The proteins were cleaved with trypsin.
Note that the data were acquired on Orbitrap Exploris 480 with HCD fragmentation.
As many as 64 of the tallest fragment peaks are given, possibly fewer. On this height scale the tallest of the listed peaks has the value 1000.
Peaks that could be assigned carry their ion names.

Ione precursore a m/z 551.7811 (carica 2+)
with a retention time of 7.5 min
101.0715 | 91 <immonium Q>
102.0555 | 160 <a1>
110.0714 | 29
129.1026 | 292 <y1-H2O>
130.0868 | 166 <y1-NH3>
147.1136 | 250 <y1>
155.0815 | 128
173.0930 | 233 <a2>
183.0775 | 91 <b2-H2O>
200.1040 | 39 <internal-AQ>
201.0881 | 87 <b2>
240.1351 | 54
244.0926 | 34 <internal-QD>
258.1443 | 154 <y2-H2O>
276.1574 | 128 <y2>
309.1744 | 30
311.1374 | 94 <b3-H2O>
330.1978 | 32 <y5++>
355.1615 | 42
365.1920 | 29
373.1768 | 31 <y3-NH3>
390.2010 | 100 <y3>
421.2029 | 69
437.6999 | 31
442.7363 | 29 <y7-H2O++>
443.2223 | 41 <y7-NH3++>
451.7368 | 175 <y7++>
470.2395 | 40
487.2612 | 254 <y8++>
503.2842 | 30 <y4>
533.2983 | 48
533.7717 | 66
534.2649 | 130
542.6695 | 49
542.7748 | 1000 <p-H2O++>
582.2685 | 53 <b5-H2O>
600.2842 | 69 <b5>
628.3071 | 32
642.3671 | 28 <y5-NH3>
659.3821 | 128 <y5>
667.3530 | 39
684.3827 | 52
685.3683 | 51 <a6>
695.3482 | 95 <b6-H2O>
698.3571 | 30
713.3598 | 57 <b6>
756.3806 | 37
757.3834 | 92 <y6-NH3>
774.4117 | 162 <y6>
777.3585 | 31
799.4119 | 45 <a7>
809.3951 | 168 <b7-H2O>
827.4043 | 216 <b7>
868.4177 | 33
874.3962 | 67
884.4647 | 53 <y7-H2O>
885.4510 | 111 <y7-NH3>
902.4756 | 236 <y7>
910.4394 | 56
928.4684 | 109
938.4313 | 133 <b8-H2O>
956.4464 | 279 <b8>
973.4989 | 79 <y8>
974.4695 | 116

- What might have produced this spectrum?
  1. EAQDRLNEK, firm